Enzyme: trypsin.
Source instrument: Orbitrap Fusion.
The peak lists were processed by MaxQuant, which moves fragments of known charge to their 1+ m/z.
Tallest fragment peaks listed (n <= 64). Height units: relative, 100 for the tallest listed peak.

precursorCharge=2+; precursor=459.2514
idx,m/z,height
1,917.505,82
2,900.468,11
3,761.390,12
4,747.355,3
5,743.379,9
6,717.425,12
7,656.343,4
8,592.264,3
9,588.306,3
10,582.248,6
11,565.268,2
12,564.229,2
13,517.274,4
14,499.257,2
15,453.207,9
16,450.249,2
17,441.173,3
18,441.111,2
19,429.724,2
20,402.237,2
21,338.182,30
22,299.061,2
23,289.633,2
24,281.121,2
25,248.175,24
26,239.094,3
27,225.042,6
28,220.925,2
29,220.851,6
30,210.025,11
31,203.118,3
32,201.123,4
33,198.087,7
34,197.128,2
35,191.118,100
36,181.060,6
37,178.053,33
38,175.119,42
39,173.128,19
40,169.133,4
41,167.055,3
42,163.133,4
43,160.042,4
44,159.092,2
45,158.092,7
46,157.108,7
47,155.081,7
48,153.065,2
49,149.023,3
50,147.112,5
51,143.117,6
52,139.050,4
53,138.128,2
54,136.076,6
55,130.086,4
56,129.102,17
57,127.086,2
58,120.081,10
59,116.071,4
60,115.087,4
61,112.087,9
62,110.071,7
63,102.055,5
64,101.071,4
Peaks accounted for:
175.119 y1
565.268 y4
761.390 y6
743.379 b6
157.108 y1-H2O
158.092 y1-NH3
450.249 precursor-H2O^2+
101.071 immonium Q
112.087 immonium R-NH3
120.081 immonium F
Rank 1: RPVFQDR
Conf.: 80%